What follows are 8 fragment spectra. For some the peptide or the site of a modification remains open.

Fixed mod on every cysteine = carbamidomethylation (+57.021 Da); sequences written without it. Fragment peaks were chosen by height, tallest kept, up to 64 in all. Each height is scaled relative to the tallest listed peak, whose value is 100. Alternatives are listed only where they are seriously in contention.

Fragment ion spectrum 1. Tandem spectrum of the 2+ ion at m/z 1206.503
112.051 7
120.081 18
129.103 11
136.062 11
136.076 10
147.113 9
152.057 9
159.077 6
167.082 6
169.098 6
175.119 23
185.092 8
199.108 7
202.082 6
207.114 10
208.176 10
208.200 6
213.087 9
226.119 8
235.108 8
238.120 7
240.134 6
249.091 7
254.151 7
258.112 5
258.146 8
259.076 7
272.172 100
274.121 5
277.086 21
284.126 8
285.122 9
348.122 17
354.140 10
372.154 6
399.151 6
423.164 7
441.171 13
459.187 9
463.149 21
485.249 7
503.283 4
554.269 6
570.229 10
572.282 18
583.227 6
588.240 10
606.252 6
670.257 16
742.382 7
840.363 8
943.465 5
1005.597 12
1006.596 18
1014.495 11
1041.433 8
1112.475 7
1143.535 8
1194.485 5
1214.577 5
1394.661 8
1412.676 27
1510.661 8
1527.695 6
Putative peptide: SSTGGSFYDPTAEASNGISGSS[Phospho]PR
Confidence: 0.85
Assignments:
112.051 7 ?
120.081 18 imm(F)
129.103 11 ?
136.062 11 ?
136.076 10 imm(Y)
147.113 9 ?
152.057 9 ?
159.077 6 internal-TG
167.082 6 ?
169.098 6 ?
175.119 23 y1
185.092 8 internal-DP-CO
199.108 7 internal-PT
202.082 6 internal-SN
207.114 10 internal-SF-CO
208.176 10 ?
208.200 6 ?
213.087 9 internal-DP
226.119 8 ?
235.108 8 internal-SF
238.120 7 ?
240.134 6 internal-GIS-H2O
249.091 7 ?
254.151 7 ?
258.112 5 b3-H2O
258.146 8 internal-GIS
259.076 7 ?
272.172 100 y2
274.121 5 ?
277.086 21 ?
284.126 8 ?
285.122 9 ?
348.122 17 ?
354.140 10 ?
372.154 6 b5-H2O
399.151 6 ?
423.164 7 ?
441.171 13 ?
459.187 9 b6-H2O
463.149 21 ?
485.249 7 y5-H3PO4
503.283 4 ?
554.269 6 ?
570.229 10 ?
572.282 18 y6-H3PO4
583.227 6 y5
588.240 10 ?
606.252 6 b7-H2O
670.257 16 y6
742.382 7 y8-H3PO4
840.363 8 y8
943.465 5 y10-H3PO4
1005.597 12 ?
1006.596 18 ?
1014.495 11 y11-H3PO4
1041.433 8 y10
1112.475 7 y11
1143.535 8 y12-H3PO4
1194.485 5 ?
1214.577 5 y13-H3PO4
1394.661 8 ?
1412.676 27 y15-H3PO4
1510.661 8 y15
1527.695 6 y16-H3PO4

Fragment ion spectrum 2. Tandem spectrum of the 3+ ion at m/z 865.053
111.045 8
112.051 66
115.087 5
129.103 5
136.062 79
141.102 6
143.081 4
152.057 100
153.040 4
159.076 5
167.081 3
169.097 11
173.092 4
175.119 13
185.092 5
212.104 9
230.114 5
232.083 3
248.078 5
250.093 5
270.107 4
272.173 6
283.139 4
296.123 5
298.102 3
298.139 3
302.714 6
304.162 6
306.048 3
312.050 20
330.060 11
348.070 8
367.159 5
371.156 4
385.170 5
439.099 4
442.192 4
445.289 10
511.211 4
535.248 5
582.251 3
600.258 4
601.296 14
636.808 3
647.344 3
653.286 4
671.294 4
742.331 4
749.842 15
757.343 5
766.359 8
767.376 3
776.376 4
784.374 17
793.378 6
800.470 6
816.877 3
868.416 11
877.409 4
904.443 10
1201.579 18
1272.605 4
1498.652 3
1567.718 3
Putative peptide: AASASETAAPAPS[Phospho]EAPAEQESDKAAR
Confidence: 0.70
Lower-ranked matches: AASAS[Phospho]ETAAPAPSEAPAEQESDKAAR, 0.10; AASASET[Phospho]AAPAPSEAPAEQESDKAAR, 0.10
The doubt is over which residue is modified.
Assignments, taking the likeliest candidate:
111.045 8 ?
112.051 66 ?
115.087 5 a2
129.103 5 ?
136.062 79 ?
141.102 6 ?
143.081 4 b2
152.057 100 ?
153.040 4 ?
159.076 5 ?
167.081 3 ?
169.097 11 ?
173.092 4 ?
175.119 13 y1
185.092 5 ?
212.104 9 b3-H2O
230.114 5 b3
232.083 3 ?
248.078 5 ?
250.093 5 ?
270.107 4 ?
272.173 6 ?
283.139 4 b4-H2O
296.123 5 ?
298.102 3 ?
298.139 3 internal-EAP
302.714 6 ?
304.162 6 ?
306.048 3 ?
312.050 20 ?
330.060 11 ?
348.070 8 ?
367.159 5 ?
371.156 4 ?
385.170 5 ?
439.099 4 ?
442.192 4 ?
445.289 10 y4
511.211 4 ?
535.248 5 ?
582.251 3 ?
600.258 4 b7-H2O
601.296 14 y11++
636.808 3 y12++
647.344 3 y6
653.286 4 ?
671.294 4 b8-H2O
742.331 4 b9-H2O
749.842 15 ?
757.343 5 ?
766.359 8 ?
767.376 3 ?
776.376 4 y7
784.374 17 y15-H3PO4++
793.378 6 ?
800.470 6 ?
816.877 3 ?
868.416 11 y17-H3PO4++
877.409 4 ?
904.443 10 y8
1201.579 18 y11
1272.605 4 y12
1498.652 3 ?
1567.718 3 y15-H3PO4

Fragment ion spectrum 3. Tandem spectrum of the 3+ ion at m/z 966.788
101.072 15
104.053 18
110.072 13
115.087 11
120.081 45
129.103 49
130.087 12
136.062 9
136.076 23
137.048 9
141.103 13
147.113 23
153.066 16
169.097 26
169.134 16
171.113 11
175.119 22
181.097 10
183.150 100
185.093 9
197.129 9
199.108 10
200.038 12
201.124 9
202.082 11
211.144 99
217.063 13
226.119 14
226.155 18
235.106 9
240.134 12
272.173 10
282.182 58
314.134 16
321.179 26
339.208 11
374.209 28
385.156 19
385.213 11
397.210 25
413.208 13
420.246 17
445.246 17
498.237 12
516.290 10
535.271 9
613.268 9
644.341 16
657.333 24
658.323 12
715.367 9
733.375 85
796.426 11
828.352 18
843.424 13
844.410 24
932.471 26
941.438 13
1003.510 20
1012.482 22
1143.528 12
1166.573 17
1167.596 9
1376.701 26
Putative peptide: S[Phospho]M[Oxidation]PALDSAGLAMPLAPLYAAQPTDVSSK
Confidence: 0.85
Assignments:
101.072 15 imm(Q)
104.053 18 imm(M)
110.072 13 ?
115.087 11 ?
120.081 45 ?
129.103 49 y1-H2O
130.087 12 y1-NH3
136.062 9 ?
136.076 23 imm(Y)
137.048 9 ?
141.103 13 ?
147.113 23 y1
153.066 16 ?
169.097 26 ?
169.134 16 ?
171.113 11 ?
175.119 22 ?
181.097 10 ?
183.150 100 ?
185.093 9 ?
197.129 9 ?
199.108 10 ?
200.038 12 ?
201.124 9 ?
202.082 11 ?
211.144 99 ?
217.063 13 b2-H3PO4
226.119 14 ?
226.155 18 ?
235.106 9 ?
240.134 12 ?
272.173 10 ?
282.182 58 internal-PAL
314.134 16 internal-PTD
321.179 26 y3
339.208 11 ?
374.209 28 internal-PLY
385.156 19 b4-H3PO4
385.213 11 ?
397.210 25 internal-PALD
413.208 13 ?
420.246 17 y4
445.246 17 internal-APLY
498.237 12 b5-H3PO4
516.290 10 ?
535.271 9 y5
613.268 9 b6-H3PO4
644.341 16 internal-PLYAAQ
657.333 24 ?
658.323 12 ?
715.367 9 y7-H2O
733.375 85 y7
796.426 11 ?
828.352 18 b9-H3PO4
843.424 13 y8-H2O
844.410 24 y8-NH3
932.471 26 y9
941.438 13 b10-H3PO4
1003.510 20 y10
1012.482 22 b11-H3PO4
1143.528 12 b12-H3PO4
1166.573 17 y11
1167.596 9 ?
1376.701 26 y13

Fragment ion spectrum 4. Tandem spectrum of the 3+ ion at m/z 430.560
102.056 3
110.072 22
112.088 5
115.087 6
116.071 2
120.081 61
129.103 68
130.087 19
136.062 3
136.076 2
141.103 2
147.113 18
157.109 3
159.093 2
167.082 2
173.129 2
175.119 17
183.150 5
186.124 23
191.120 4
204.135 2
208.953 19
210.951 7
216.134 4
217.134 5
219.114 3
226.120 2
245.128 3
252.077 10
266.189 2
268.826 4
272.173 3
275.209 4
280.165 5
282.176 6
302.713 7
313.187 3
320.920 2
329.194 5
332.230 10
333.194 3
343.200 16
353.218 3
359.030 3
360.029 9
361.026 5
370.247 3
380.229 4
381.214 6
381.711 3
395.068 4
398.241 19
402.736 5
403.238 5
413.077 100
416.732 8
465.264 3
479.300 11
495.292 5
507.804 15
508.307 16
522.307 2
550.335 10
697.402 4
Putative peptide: KSS[Phospho]LPFAFGKK
Confidence: 0.90
Lower-ranked matches: KS[Phospho]SLPFAFGKK, 0.10
The doubt is over which residue is modified.
Assignments, taking the likeliest candidate:
102.056 3 ?
110.072 22 ?
112.088 5 ?
115.087 6 ?
116.071 2 ?
120.081 61 imm(F)
129.103 68 y1-H2O
130.087 19 y1-NH3
136.062 3 ?
136.076 2 ?
141.103 2 ?
147.113 18 y1
157.109 3 ?
159.093 2 ?
167.082 2 ?
173.129 2 ?
175.119 17 ?
183.150 5 ?
186.124 23 ?
191.120 4 ?
204.135 2 ?
208.953 19 ?
210.951 7 ?
216.134 4 b2
217.134 5 ?
219.114 3 ?
226.120 2 ?
245.128 3 ?
252.077 10 ?
266.189 2 ?
268.826 4 ?
272.173 3 ?
275.209 4 y2
280.165 5 ?
282.176 6 ?
302.713 7 ?
313.187 3 ?
320.920 2 ?
329.194 5 ?
332.230 10 y3
333.194 3 internal-FGK
343.200 16 ?
353.218 3 ?
359.030 3 ?
360.029 9 ?
361.026 5 ?
370.247 3 ?
380.229 4 ?
381.214 6 ?
381.711 3 ?
395.068 4 ?
398.241 19 b4-H3PO4
402.736 5 ?
403.238 5 ?
413.077 100 ?
416.732 8 ?
465.264 3 ?
479.300 11 y4
495.292 5 b5-H3PO4
507.804 15 ?
508.307 16 ?
522.307 2 ?
550.335 10 y5
697.402 4 y6

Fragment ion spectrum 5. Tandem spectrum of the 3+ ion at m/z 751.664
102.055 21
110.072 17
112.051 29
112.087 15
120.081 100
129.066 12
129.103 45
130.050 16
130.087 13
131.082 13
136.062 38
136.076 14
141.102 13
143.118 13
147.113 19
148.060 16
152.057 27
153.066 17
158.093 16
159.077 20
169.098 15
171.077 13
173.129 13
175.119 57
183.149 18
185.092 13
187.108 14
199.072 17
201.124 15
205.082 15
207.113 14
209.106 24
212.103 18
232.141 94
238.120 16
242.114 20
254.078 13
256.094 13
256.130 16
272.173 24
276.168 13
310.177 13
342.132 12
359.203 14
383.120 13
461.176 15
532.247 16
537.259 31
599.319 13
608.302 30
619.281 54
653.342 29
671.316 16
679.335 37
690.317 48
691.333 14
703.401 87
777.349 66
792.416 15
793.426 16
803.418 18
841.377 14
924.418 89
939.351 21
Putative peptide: ERS[Phospho]QSTSTVSSVFSASNADGR
Confidence: 0.30
Lower-ranked matches: ERSQS[Phospho]TSTVSSVFSASNADGR, 0.25; ERSQSTS[Phospho]TVSSVFSASNADGR, 0.10; ERSQST[Phospho]STVSSVFSASNADGR, 0.10
The doubt is over which residue is modified.
Assignments, taking the likeliest candidate:
102.055 21 a1
110.072 17 ?
112.051 29 ?
112.087 15 imm(R-NH3)
120.081 100 imm(F)
129.066 12 ?
129.103 45 ?
130.050 16 ?
130.087 13 ?
131.082 13 ?
136.062 38 ?
136.076 14 ?
141.102 13 ?
143.118 13 ?
147.113 19 ?
148.060 16 ?
152.057 27 ?
153.066 17 ?
158.093 16 y1-NH3
159.077 20 ?
169.098 15 ?
171.077 13 ?
173.129 13 ?
175.119 57 y1
183.149 18 ?
185.092 13 ?
187.108 14 ?
199.072 17 ?
201.124 15 ?
205.082 15 ?
207.113 14 ?
209.106 24 ?
212.103 18 ?
232.141 94 y2
238.120 16 ?
242.114 20 ?
254.078 13 ?
256.094 13 ?
256.130 16 ?
272.173 24 ?
276.168 13 ?
310.177 13 ?
342.132 12 ?
359.203 14 ?
383.120 13 ?
461.176 15 ?
532.247 16 y5
537.259 31 ?
599.319 13 ?
608.302 30 ?
619.281 54 y6
653.342 29 ?
671.316 16 b6-H3PO4
679.335 37 ?
690.317 48 y7
691.333 14 ?
703.401 87 ?
777.349 66 y8
792.416 15 ?
793.426 16 ?
803.418 18 ?
841.377 14 ?
924.418 89 y9
939.351 21 b8-H2O

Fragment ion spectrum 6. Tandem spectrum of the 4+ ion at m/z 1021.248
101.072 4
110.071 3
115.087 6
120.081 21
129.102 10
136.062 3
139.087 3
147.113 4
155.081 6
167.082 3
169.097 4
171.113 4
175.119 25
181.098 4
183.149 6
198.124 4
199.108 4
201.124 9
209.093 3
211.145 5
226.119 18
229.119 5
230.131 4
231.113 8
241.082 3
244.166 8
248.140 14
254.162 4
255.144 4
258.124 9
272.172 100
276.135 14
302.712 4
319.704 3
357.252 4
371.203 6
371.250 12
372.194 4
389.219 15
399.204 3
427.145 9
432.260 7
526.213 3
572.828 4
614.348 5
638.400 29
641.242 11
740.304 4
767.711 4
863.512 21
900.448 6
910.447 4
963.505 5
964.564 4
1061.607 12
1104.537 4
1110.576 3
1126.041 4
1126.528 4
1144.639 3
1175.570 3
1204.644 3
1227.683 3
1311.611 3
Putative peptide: QFLPESAAQTRPAGQQRPEDS[Phospho]AAMAVTTPTPQPGLPVR picked at isotope +1
Confidence: 0.60
Assignments:
101.072 4 a1
110.071 3 ?
115.087 6 ?
120.081 21 imm(F)
129.102 10 ?
136.062 3 ?
139.087 3 ?
147.113 4 ?
155.081 6 ?
167.082 3 ?
169.097 4 ?
171.113 4 ?
175.119 25 y1
181.098 4 ?
183.149 6 ?
198.124 4 ?
199.108 4 ?
201.124 9 ?
209.093 3 ?
211.145 5 ?
226.119 18 internal-PAG
229.119 5 ?
230.131 4 ?
231.113 8 ?
241.082 3 ?
244.166 8 ?
248.140 14 a2
254.162 4 ?
255.144 4 ?
258.124 9 b2-H2O
272.172 100 ?
276.135 14 b2
302.712 4 ?
319.704 3 y6++
357.252 4 ?
371.203 6 ?
371.250 12 ?
372.194 4 b3-NH3
389.219 15 b3
399.204 3 ?
427.145 9 ?
432.260 7 y8++
526.213 3 ?
572.828 4 y11-H2O++
614.348 5 ?
638.400 29 y6
641.242 11 ?
740.304 4 ?
767.711 4 ?
863.512 21 y8
900.448 6 ?
910.447 4 ?
963.505 5 ?
964.564 4 y9
1061.607 12 y10
1104.537 4 b20++
1110.576 3 ?
1126.041 4 ?
1126.528 4 ?
1144.639 3 ?
1175.570 3 ?
1204.644 3 ?
1227.683 3 ?
1311.611 3 ?

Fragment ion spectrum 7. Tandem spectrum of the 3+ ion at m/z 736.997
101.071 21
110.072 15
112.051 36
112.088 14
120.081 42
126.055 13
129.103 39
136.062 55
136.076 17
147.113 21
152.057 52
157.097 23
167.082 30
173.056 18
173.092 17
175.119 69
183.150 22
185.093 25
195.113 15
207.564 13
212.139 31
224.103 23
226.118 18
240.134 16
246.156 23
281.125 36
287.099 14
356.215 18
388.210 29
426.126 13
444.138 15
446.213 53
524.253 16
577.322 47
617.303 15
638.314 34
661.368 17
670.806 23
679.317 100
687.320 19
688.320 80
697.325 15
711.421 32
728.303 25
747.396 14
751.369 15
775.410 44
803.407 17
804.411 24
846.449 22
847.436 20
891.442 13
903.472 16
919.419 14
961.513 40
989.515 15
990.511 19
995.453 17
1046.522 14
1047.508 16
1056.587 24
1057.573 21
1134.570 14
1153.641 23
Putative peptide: DGSDS[Phospho]PSGSVSPPIANGTNNKK
Confidence: 0.50
Lower-ranked matches: DGSDSPSGSVS[Phospho]PPIANGTNNKK, 0.25; DGS[Phospho]DSPSGSVSPPIANGTNNKK, 0.05; DGSDSPSGS[Phospho]VSPPIANGTNNKK, 0.05
The doubt is over which residue is modified.
Assignments, taking the likeliest candidate:
101.071 21 ?
110.072 15 ?
112.051 36 ?
112.088 14 ?
120.081 42 ?
126.055 13 ?
129.103 39 y1-H2O
136.062 55 ?
136.076 17 ?
147.113 21 y1
152.057 52 ?
157.097 23 ?
167.082 30 ?
173.056 18 b2
173.092 17 ?
175.119 69 ?
183.150 22 ?
185.093 25 ?
195.113 15 ?
207.564 13 ?
212.139 31 ?
224.103 23 ?
226.118 18 ?
240.134 16 ?
246.156 23 ?
281.125 36 ?
287.099 14 ?
356.215 18 ?
388.210 29 y7++
426.126 13 ?
444.138 15 b5-H3PO4
446.213 53 ?
524.253 16 ?
577.322 47 y11++
617.303 15 ?
638.314 34 ?
661.368 17 y6
670.806 23 ?
679.317 100 ?
687.320 19 ?
688.320 80 ?
697.325 15 ?
711.421 32 ?
728.303 25 ?
747.396 14 ?
751.369 15 ?
775.410 44 y7
803.407 17 ?
804.411 24 ?
846.449 22 y8
847.436 20 ?
891.442 13 ?
903.472 16 ?
919.419 14 ?
961.513 40 ?
989.515 15 ?
990.511 19 ?
995.453 17 ?
1046.522 14 ?
1047.508 16 ?
1056.587 24 y10
1057.573 21 ?
1134.570 14 ?
1153.641 23 y11

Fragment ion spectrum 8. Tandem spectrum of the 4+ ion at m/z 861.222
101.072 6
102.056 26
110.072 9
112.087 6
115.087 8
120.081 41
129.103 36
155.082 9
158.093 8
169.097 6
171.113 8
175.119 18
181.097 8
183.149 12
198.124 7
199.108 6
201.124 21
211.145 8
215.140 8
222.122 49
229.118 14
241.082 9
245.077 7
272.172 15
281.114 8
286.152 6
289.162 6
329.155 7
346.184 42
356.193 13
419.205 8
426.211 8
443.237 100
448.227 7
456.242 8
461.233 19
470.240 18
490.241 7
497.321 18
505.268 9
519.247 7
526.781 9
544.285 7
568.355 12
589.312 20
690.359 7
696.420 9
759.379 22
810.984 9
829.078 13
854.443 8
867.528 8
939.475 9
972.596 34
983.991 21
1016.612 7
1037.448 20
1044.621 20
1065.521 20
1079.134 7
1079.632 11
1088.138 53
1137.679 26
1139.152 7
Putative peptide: RFDAVTS[Phospho]PTLVSGSPLITSRPVTVAIQAPKPR
Confidence: 0.95
Assignments:
101.072 6 imm(Q)
102.056 26 ?
110.072 9 ?
112.087 6 imm(R-NH3)
115.087 8 ?
120.081 41 imm(F)
129.103 36 ?
155.082 9 ?
158.093 8 y1-NH3
169.097 6 ?
171.113 8 ?
175.119 18 y1
181.097 8 ?
183.149 12 ?
198.124 7 ?
199.108 6 ?
201.124 21 ?
211.145 8 ?
215.140 8 ?
222.122 49 ?
229.118 14 ?
241.082 9 ?
245.077 7 ?
272.172 15 y2
281.114 8 ?
286.152 6 b5-H2O++
289.162 6 ?
329.155 7 ?
346.184 42 ?
356.193 13 ?
419.205 8 b3
426.211 8 ?
443.237 100 ?
448.227 7 ?
456.242 8 ?
461.233 19 ?
470.240 18 ?
490.241 7 b4
497.321 18 y4
505.268 9 ?
519.247 7 ?
526.781 9 ?
544.285 7 ?
568.355 12 y5
589.312 20 b5
690.359 7 b6
696.420 9 y6
759.379 22 b7-H3PO4
810.984 9 y15++
829.078 13 ?
854.443 8 ?
867.528 8 y16++
939.475 9 ?
972.596 34 y18++
983.991 21 ?
1016.612 7 ?
1037.448 20 b9-H2O
1044.621 20 y20++
1065.521 20 ?
1079.134 7 y21-H2O++
1079.632 11 y21-NH3++
1088.138 53 y21++
1137.679 26 y22++
1139.152 7 ?

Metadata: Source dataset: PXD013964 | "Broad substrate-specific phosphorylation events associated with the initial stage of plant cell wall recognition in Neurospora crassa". The sample derives from Neurospora crassa. For digestion, trypsin was used. For these measurements the instrument was Q Exactive.